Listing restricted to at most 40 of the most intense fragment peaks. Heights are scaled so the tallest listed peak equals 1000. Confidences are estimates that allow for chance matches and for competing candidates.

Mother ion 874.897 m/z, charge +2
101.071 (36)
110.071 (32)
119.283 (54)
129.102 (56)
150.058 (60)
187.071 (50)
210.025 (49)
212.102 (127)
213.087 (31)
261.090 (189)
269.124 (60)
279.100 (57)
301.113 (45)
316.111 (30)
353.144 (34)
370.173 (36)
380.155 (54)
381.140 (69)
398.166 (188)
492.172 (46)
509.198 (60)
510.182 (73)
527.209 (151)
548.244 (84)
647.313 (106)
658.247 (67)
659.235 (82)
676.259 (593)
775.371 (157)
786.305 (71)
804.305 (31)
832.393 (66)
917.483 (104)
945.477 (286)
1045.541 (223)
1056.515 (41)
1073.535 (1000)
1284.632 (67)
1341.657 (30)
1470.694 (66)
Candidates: {"DRFEVQGLQPNGEEM": "99%"}
Mods: none; Formula: C73H113N21O27S; Theoretical neutral mass: 1747.7835 Da; Share of listed intensity explained: 87%; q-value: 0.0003; Protein: Ubiquitin-like modifier-activating enzyme 1 (UBA1, P22314); Residues: 956-970; Species: Homo sapiens; Neutral mass: 1747.779 Da
Explained peaks:
101.071 imm(Q)
150.058 y(1)
187.071 GE internal
212.102 PN internal
261.090 y(2)-H2O
269.124 PNG internal
279.100 y(2)
301.113 NGE internal
316.111 GEE internal
398.166 PNGE internal
527.209 PNGEE internal
548.244 b(4)
647.313 b(5)
658.247 y(6)-H2O
659.235 y(6)-NH3
676.259 y(6)
775.371 b(6)
786.305 y(7)-H2O
832.393 b(7)
917.483 a(8)
945.477 b(8)
1045.541 a(9)
1056.515 b(9)-NH3
1073.535 b(9)
1284.632 b(11)
1341.657 b(12)
1470.694 b(13)

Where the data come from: Sample species: Homo sapiens. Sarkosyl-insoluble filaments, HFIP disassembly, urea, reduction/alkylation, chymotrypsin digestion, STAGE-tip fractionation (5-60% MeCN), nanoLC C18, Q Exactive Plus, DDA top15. Proteolysis: chymotrypsin. The instrument in this experiment was Q Exactive Plus; ions were fragmented by HCD.